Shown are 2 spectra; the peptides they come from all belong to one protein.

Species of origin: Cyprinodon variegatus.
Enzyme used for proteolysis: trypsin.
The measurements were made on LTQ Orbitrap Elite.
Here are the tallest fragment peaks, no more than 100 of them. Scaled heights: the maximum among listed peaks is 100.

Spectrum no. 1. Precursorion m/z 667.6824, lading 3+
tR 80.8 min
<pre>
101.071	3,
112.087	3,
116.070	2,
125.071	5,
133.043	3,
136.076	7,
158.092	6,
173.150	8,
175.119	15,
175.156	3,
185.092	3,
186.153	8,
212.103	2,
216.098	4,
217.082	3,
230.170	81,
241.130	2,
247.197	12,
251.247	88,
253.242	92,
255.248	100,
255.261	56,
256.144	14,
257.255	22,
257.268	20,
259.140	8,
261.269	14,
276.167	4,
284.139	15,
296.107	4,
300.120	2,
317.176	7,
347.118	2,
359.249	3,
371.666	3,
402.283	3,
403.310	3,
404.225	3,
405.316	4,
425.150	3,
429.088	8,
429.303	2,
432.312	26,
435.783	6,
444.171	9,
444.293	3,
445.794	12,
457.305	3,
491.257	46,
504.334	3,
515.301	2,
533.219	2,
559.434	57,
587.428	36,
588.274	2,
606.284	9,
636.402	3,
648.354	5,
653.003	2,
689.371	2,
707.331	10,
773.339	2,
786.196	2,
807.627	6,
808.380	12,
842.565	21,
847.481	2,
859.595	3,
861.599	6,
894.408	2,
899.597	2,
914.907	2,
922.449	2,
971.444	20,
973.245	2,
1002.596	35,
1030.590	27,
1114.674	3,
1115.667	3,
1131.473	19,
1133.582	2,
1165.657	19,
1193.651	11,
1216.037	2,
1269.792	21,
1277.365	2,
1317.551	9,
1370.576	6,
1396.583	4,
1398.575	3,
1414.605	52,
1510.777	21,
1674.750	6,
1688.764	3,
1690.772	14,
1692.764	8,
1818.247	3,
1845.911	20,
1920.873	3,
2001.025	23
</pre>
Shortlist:
  (+229.16)-K(+229.16)PWC(+57.02)YTTDSQTR, high, 99%
Peak assignments: 175.119 y1, 276.167 y2, 404.225 y3, 491.257 y4, 606.284 y5, 707.331 y6, 808.380 y7, 971.444 y8, 1131.473 y9, 1317.551 y10, 1414.605 y11, 587.428 b1, 435.783 b3^2, 1030.590 b4, 1193.651 b5, 1510.777 b8, 158.092 y1-NH3, 259.140 y2-NH3, 588.274 y5-H2O, 1396.583 y11-H2O, 689.371 b7-H2O^2, 559.434 a1, 842.565 a3, 1002.596 a4, 1165.657 a5, 2001.025 prec, 425.150 int C(+57.02)YT, 444.171 int PWC(+57.02), 101.071 Imm-Q, 112.087 Imm-R-NH3, 133.043 Imm-C(cam), 136.076 Imm-Y, 230.170 cleaved tag

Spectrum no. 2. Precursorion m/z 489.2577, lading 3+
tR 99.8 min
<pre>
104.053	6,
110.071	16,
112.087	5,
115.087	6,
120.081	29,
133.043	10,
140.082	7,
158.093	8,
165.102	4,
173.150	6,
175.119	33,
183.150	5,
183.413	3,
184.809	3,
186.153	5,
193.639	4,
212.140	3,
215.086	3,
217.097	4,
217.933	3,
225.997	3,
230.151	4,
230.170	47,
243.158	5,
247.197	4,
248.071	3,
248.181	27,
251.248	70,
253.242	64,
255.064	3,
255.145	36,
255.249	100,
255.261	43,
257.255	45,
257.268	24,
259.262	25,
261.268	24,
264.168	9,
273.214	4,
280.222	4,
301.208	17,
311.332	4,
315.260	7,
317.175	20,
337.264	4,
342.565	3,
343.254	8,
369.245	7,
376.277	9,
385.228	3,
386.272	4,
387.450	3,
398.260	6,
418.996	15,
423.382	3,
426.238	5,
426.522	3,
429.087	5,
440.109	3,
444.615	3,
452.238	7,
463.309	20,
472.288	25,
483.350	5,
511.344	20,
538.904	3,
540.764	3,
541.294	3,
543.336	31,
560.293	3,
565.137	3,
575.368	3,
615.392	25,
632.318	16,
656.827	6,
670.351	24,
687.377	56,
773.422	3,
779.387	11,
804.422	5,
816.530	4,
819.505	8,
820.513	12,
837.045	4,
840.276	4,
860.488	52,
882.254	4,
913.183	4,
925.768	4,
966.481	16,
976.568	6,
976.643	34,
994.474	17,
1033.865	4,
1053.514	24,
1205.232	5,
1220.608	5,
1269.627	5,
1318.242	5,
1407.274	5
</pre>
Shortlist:
  (+229.16)-RWDFC(+57.02)SIPR, fairly high, 95%
Peak assignments: 175.119 y1, 472.288 y4, 632.318 y5, 779.387 y6, 386.272 b1, 193.639 b1^2, 687.377 b3, 994.474 b5, 158.093 y1-NH3, 255.145 y2-NH3, 670.351 b3-NH3, 966.481 a5, 112.087 Imm-R-NH3, 120.081 Imm-F, 133.043 Imm-C(cam), 230.170 cleaved tag

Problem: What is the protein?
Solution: Plasminogen (A0A3Q2D697).

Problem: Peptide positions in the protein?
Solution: RWDFCSIPR (253-261), KPWCYTTDSQTR (332-343).

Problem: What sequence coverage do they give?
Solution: 3% of the protein: 21 of 799 residues.